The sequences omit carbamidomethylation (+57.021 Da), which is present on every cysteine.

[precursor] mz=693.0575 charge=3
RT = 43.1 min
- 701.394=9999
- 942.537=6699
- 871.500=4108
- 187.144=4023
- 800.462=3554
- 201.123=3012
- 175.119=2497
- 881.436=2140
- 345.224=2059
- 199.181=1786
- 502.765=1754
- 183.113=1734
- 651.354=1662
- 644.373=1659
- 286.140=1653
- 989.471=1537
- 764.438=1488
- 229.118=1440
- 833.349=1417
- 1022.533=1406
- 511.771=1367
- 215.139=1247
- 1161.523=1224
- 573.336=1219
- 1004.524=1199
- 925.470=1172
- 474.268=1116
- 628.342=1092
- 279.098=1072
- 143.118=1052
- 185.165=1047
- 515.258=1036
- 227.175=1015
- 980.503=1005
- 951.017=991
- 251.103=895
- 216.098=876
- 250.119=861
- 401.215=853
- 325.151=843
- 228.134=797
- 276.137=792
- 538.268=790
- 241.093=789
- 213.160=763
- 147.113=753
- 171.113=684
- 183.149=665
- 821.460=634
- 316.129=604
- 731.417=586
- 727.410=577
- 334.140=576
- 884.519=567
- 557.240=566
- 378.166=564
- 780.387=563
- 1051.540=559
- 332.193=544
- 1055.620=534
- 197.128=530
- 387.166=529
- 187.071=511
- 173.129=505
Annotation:
143.118 → int IG-CO
171.113 → int IG
173.129 → int SI-CO
175.119 → y1
183.113 → int SI-H2O
185.165 → int VI-CO
187.071 → int EG
199.181 → int II-CO
201.123 → int SI
213.160 → int VI
227.175 → int II
228.134 → int AVG
229.118 → int VE
276.137 → b2
286.140 → int VEG
345.224 → y3
474.268 → y4
502.765 → b9-H2O++
511.771 → b9++
538.268 → b4
573.336 → y5
644.373 → y6
651.354 → b5
701.394 → y7
764.438 → b6
800.462 → y8
821.460 → b7
871.500 → y9
942.537 → y10
1004.524 → b9-H2O
1022.533 → b9
1055.620 → y11
Call: M[+15.9949]KYVIIGNSIAAVGAVEGIR, 0.99
Modified residues: oxidation on M1 | Theoretical neutral mass: 2076.1401 Da | Error: +5.1 ppm | Backbone bonds with an ion: 15 of 19 | Observed mass: 2076.151 Da | Order taken from the database: M1-K2, Y3-V4, N8-S9, G18-I19

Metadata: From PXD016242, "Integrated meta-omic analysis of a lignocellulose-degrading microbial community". The enzyme used for digestion was trypsin. The fragmentation method was HCD, and the measurements were made on Q Exactive.